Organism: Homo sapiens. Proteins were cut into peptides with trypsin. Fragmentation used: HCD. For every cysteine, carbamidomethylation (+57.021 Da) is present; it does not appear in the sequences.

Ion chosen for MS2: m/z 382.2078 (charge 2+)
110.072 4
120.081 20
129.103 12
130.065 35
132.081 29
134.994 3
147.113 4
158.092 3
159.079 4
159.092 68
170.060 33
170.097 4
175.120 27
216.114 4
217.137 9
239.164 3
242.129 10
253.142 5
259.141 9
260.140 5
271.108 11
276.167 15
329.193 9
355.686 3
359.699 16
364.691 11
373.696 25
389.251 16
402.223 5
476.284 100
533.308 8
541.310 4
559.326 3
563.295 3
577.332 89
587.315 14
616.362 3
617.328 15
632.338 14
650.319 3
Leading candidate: WTSLTR
Estimated probability: 99%
Other possibilities: none in contention
PTMs: none; Mass error: -1.8 ppm; Intensity explained: 55%; Bonds covered: 5 of 5; Precursor neutral mass: 762.401 Da
Peaks accounted for:
  175.120 y1
  276.167 y2
  389.251 y3
  476.284 y4
  577.332 y5
  158.092 y1-NH3
  259.141 y2-NH3
  559.326 y5-H2O
  260.140 a2
  373.696 prec-NH3^2
  159.092 immonium W